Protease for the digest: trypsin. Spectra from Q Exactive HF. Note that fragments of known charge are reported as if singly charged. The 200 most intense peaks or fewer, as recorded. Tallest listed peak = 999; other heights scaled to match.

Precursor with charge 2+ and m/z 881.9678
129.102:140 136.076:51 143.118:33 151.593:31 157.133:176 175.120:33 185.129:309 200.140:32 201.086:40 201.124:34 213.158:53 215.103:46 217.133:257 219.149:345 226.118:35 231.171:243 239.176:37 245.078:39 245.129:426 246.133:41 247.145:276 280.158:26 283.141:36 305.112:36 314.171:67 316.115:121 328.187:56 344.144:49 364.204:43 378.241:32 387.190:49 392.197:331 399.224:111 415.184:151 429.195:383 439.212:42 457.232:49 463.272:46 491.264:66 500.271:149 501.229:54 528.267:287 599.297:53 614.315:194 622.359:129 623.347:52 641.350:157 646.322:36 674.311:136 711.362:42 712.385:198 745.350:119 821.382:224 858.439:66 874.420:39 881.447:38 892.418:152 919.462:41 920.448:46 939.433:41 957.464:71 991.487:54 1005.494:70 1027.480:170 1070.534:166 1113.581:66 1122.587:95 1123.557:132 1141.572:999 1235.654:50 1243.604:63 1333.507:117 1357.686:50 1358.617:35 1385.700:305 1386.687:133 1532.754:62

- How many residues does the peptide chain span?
  Peptide length = 16 residues.

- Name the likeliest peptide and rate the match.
  - LAEDVLAKDDAPFFVL - 0.99

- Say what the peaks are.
  231.171: y2 | 378.241: y3 | 622.359: y5 | 1122.587: y10 | 1235.654: y11 | 185.129: b2 | 314.171: b3 | 429.195: b4 | 528.267: b5 | 641.350: b6 | 712.385: b7 | 1070.534: b10 | 1141.572: b11 | 1385.700: b13 | 1532.754: b14 | 213.158: y2-H2O | 623.347: b6-H2O | 1123.557: b11-H2O | 157.133: a2 | 500.271: a5 | 1113.581: a11 | 200.140: int AK | 201.086: int AE | 215.103: int DV | 217.133: int PF-CO | 219.149: int FV-CO | 245.078: int ED | 245.129: int PF | 247.145: int FV | 316.115: int AED | 328.187: int DVL | 344.144: int EDV | 392.197: int PFF | 399.224: int DVLA | 415.184: int AEDV | 457.232: int EDVL | 491.264: int PFFV | 246.133: int PF isotope

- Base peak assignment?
  Ion b11 is the peak at m/z 1141.572: the first 11 residues (LAEDVLAKDDA), charge 1+.